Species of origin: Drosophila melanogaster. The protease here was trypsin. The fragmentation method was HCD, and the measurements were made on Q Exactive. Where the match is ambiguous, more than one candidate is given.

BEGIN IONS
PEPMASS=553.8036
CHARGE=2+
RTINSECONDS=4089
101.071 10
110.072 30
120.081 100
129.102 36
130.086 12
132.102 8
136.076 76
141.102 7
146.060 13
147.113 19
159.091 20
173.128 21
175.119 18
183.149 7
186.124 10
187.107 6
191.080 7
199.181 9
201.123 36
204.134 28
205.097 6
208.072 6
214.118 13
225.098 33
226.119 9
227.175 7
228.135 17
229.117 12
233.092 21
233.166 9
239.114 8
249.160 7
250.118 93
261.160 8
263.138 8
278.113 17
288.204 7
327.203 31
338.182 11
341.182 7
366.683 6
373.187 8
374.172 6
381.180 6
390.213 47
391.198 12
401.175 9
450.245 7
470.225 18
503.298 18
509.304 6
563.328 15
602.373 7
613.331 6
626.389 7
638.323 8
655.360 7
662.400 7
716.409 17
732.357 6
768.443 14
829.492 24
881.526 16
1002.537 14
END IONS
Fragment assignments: 147.113 is y(1) +K, 204.134 is y(2) +G, 390.213 is y(3) +W, 503.298 is y(4) +L, 716.409 is y(6) +NV, 829.492 is y(7) +L, 278.113 is b(2) +NY, 391.198 is b(3) +L, 129.102 is y(1)-H2O, 130.086 is y(1)-NH3, 186.124 is y(2)-H2O, 187.107 is y(2)-NH3, 373.187 is b(3)-H2O, 374.172 is b(3)-NH3, 250.118 is a(2), 327.203 is int. LNV, 136.076 is imm. Y, 159.091 is imm. W
Proposed sequence: NYLNVLWGK, probability 0.99
PTMs: none; Chemical formula: C53H79N13O13; Precursor mass error: +0.6 ppm; Matched intensity: 44%; Backbone bonds with an ion: 6 of 8; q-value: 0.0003; Protein: Eukaryotic translation initiation factor 3 subunit E (eIF3e, O77410); Taxon: Drosophila melanogaster; Neutral mass: 1105.593 Da